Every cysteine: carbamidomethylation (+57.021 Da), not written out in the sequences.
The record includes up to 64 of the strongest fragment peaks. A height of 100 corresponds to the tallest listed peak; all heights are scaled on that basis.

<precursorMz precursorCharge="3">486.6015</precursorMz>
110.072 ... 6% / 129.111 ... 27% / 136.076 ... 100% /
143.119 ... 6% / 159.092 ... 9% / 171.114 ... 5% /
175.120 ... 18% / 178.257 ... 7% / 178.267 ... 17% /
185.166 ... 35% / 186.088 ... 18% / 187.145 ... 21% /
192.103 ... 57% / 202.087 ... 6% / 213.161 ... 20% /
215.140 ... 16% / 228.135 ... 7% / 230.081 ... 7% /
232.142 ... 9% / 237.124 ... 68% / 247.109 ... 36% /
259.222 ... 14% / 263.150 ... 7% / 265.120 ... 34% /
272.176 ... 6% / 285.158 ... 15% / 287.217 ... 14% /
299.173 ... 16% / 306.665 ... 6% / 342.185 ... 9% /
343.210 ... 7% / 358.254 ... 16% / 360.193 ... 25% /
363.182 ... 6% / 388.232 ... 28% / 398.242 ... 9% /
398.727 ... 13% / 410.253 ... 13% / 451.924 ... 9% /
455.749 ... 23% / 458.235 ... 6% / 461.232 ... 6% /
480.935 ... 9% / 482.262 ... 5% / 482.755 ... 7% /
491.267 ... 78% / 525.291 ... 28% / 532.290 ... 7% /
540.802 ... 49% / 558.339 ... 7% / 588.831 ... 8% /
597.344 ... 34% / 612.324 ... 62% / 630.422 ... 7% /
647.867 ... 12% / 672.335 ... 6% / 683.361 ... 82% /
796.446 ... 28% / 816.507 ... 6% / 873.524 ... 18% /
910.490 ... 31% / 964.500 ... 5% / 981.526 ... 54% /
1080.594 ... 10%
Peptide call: YTLVANLASHGVGR
Reliability: secure, 99%
Modified residues: none
Elemental formula: C64H104N20O19
Cleavages seen: 12 of 13
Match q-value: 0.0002
From protein: Methionine aminopeptidase (map2, Q2K5K4)
Precursor neutral mass: 1456.783 Da
Residues the ladder does not order: G11-V12
Assignments:
110.072 ... 6% [imm(H)] / 129.111 ... 27% [?] / 136.076 ... 100% [imm(Y)] /
143.119 ... 6% [internal VA-CO] / 159.092 ... 9% [?] / 171.114 ... 5% [internal VA] /
175.120 ... 18% [y1+] / 178.257 ... 7% [?] / 178.267 ... 17% [?] /
185.166 ... 35% [internal LV-CO] / 186.088 ... 18% [internal AN] / 187.145 ... 21% [internal TL-CO] /
192.103 ... 57% [?] / 202.087 ... 6% [?] / 213.161 ... 20% [internal LV] /
215.140 ... 16% [internal TL] / 228.135 ... 7% [internal NL] / 230.081 ... 7% [?] /
232.142 ... 9% [y2+] / 237.124 ... 68% [a2+] / 247.109 ... 36% [b2-H2O+] /
259.222 ... 14% [?] / 263.150 ... 7% [y5++] / 265.120 ... 34% [b2+] /
272.176 ... 6% [?] / 285.158 ... 15% [internal VAN] / 287.217 ... 14% [?] /
299.173 ... 16% [internal ANL] / 306.665 ... 6% [y6++] / 342.185 ... 9% [y7++] /
343.210 ... 7% [?] / 358.254 ... 16% [?] / 360.193 ... 25% [b3-H2O+] /
363.182 ... 6% [?] / 388.232 ... 28% [y4+] / 398.242 ... 9% [internal LVAN] /
398.727 ... 13% [y8++] / 410.253 ... 13% [?] / 451.924 ... 9% [?] /
455.749 ... 23% [y9++] / 458.235 ... 6% [?] / 461.232 ... 6% [?] /
480.935 ... 9% [?] / 482.262 ... 5% [y10-H2O++] / 482.755 ... 7% [y10-NH3++] /
491.267 ... 78% [y10++] / 525.291 ... 28% [y5+] / 532.290 ... 7% [y11-NH3++] /
540.802 ... 49% [y11++] / 558.339 ... 7% [?] / 588.831 ... 8% [y12-NH3++] /
597.344 ... 34% [y12++] / 612.324 ... 62% [y6+] / 630.422 ... 7% [?] /
647.867 ... 12% [y13++] / 672.335 ... 6% [?] / 683.361 ... 82% [y7+] /
796.446 ... 28% [y8+] / 816.507 ... 6% [?] / 873.524 ... 18% [?] /
910.490 ... 31% [y9+] / 964.500 ... 5% [y10-NH3+] / 981.526 ... 54% [y10+] /
1080.594 ... 10% [y11+]

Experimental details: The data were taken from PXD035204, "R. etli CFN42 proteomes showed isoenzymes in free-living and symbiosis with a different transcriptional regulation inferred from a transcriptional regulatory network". Sample organism: Rhizobium etli CFN 42. Conditions of this sample: strain: CFN42; material: bacteroids from root nodules; setting: symbiosis with Phaseolus vulgaris; time: 18 days post-inoculation. Proteins were subjected to digestion with trypsin. Peptides were fragmented with HCD and the spectra were recorded on LTQ.